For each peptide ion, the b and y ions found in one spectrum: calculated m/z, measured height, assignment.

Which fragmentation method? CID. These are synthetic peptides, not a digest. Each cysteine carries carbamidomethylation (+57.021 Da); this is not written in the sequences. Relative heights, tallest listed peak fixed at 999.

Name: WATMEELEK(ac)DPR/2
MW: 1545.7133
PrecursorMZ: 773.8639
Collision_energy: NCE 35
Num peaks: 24
258.124 40 b_2
272.172 879 y_2
359.171 80 b_3
387.199 180 y_3
464.740 40 y_7^2+
490.212 30 b_4
529.262 20 y_8^2+
557.304 340 y_4
619.254 80 b_5
645.306 140 y_10^2+
680.824 10 y_11^2+
686.347 519 y_5
748.297 100 b_6
799.431 330 y_6
861.381 170 b_7
928.473 589 y_7
990.424 200 b_8
1057.516 360 y_8
1160.529 390 b_9
1188.557 190 y_9
1275.556 999 b_10
1289.604 270 y_10
1360.641 30 y_11
1372.609 20 b_11

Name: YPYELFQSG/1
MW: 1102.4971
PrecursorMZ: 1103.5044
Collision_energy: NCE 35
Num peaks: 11
424.187 50 b_3
438.198 20 y_4
551.282 30 y_5
553.229 330 b_4
666.313 440 b_5
680.325 40 y_6
813.382 669 b_6
843.388 40 y_7
940.441 80 y_8
941.440 999 b_7
1028.472 330 b_8

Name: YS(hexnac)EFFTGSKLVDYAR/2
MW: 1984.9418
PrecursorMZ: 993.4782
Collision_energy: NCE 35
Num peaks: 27
409.219 999 y_3
524.246 210 y_4
555.301 10 y_10^2+
583.225 30 b_3
623.315 160 y_5
628.835 80 y_11^2+
702.370 450 y_12^2+
730.293 20 b_4
731.859 10 b_11^2+
736.399 260 y_6
766.891 270 y_13^2+
864.494 150 y_7
870.904 20 b_13^2+
877.361 30 b_5
906.422 30 b_14^2+
911.947 40 y_14^2+
951.526 140 y_8
1008.547 410 y_9
1109.595 509 y_10
1250.558 50 b_9
1256.663 360 y_11
1363.642 30 b_10
1403.732 110 y_12
1462.710 70 b_11
1532.774 50 y_13
1577.737 410 b_12
1811.837 20 b_14

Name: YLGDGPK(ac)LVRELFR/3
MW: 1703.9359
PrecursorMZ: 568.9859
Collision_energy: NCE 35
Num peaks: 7
277.155 70 b_2
449.203 20 b_4
600.367 20 y_9^2+
628.877 60 y_10^2+
686.391 30 y_11^2+
714.902 999 y_12^2+
771.444 60 y_13^2+

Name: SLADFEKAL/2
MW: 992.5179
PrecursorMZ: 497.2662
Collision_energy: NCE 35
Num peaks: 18
201.123 370 b_2
203.139 100 y_2
272.160 120 b_3
331.234 100 y_3
361.690 20 y_6^2+
387.187 140 b_4
396.200 60 b_7^2+
397.208 80 y_7^2+
431.719 769 b_8^2+
453.750 50 y_8^2+
460.277 170 y_4
534.256 80 b_5
607.345 220 y_5
663.298 90 b_6
722.372 350 y_6
791.393 160 b_7
793.409 999 y_7
862.430 539 b_8

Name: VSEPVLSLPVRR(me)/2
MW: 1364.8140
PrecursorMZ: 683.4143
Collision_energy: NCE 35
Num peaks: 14
371.240 20 y_6^2+
413.203 10 b_4
427.782 30 y_7^2+
512.271 20 b_5
525.843 999 y_9^2+
541.357 90 y_4
590.364 50 y_10^2+
625.356 20 b_6
633.880 50 y_11^2+
654.441 40 y_5
741.473 50 y_6
854.557 30 y_7
1050.678 20 y_9
1177.694 120 b_11

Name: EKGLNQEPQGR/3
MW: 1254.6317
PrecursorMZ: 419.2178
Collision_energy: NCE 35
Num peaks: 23
129.576 30 b_2^2+
175.119 20 y_1
229.130 629 y_4^2+
232.140 60 y_2
258.145 40 b_2
271.650 10 b_5^2+
293.651 60 y_5^2+
335.680 120 b_6^2+
357.680 50 y_6^2+
360.199 60 y_3
400.201 789 b_7^2+
414.702 20 y_7^2+
428.250 10 b_4
448.727 20 b_8^2+
457.252 999 y_4
499.754 20 y_9^2+
512.757 20 b_9^2+
541.267 40 b_10^2+
542.293 40 b_5
563.802 10 y_10^2+
586.294 250 y_5
670.352 50 b_6
799.394 80 b_7

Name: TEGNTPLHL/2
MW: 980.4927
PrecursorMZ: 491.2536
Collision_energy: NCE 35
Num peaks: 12
231.098 450 b_2
269.161 50 y_2
288.119 40 b_3
402.162 80 b_4
425.706 90 b_8^2+
440.730 40 y_8^2+
479.298 340 y_4
503.210 80 b_5
580.345 150 y_5
694.388 80 y_6
751.410 999 y_7
880.452 10 y_8

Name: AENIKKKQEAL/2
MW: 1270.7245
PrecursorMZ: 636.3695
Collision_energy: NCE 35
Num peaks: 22
201.087 100 b_2
203.139 60 y_2
315.130 150 b_3
406.753 50 b_7^2+
422.766 50 y_7^2+
428.214 240 b_4
460.240 60 y_4
470.782 50 b_8^2+
479.308 20 y_8^2+
535.304 979 b_9^2+
536.330 470 y_9^2+
556.309 150 b_5
570.822 999 b_10^2+
588.335 230 y_5
600.851 70 y_10^2+
684.404 120 b_6
716.430 529 y_6
812.499 180 b_7
844.525 430 y_7
940.557 90 b_8
957.609 90 y_8
1069.600 20 b_9

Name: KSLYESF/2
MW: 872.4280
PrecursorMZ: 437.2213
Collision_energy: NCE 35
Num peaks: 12
166.086 579 y_1
216.134 30 b_2
253.118 609 y_2
311.166 40 b_5^2+
329.218 250 b_3
354.682 90 b_6^2+
382.161 210 y_3
492.282 340 b_4
545.224 280 y_4
621.324 789 b_5
658.308 40 y_5
708.356 999 b_6